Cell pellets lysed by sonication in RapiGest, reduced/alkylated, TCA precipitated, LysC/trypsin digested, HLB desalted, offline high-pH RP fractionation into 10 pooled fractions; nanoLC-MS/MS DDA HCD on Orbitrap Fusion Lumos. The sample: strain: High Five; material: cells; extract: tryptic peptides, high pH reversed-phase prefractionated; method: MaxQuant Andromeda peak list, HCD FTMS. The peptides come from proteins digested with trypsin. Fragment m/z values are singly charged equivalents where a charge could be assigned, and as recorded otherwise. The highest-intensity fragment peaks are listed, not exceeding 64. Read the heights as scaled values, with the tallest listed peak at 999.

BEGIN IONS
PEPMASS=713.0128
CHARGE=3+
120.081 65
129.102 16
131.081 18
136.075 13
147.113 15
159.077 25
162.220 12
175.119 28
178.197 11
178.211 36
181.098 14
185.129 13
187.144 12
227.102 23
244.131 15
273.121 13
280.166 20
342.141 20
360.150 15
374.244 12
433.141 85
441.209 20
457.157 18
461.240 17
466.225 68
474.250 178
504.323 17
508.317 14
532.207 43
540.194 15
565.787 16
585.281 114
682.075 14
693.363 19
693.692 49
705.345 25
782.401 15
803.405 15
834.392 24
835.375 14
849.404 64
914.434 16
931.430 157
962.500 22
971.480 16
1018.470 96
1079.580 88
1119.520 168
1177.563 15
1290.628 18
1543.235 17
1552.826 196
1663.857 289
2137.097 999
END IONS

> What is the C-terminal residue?
That is lysine (K).

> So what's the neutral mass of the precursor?
By the relation M = (m/z − 1.00728) × 3, M is 2136.017 Da.

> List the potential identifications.
SANSVALEFVTSPEDDTINK
Match confidence: 99%
Competing matches: n/a

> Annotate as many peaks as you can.
147.113 (y1+) | 131.081 (y2++) | 374.244 (y3+) | 705.345 (y6+) | 834.392 (y7+) | 931.430 (y8+) | 466.225 (y8++) | 1018.470 (y9+) | 1119.520 (y10+) | 159.077 (b2+) | 273.121 (b3+) | 360.150 (b4+) | 129.102 (y1-H2O+) | 244.131 (y2-NH3+) | 342.141 (b4-H2O+) | 441.209 (b5-H2O+) | 457.157 (internal PEDD) | 461.240 (internal ALEF) | 120.081 (immonium F)

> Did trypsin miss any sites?
None were missed.

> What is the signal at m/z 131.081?
For m/z 131.081, the assignment is y2++: the last 2 residues (NK), charge 2+.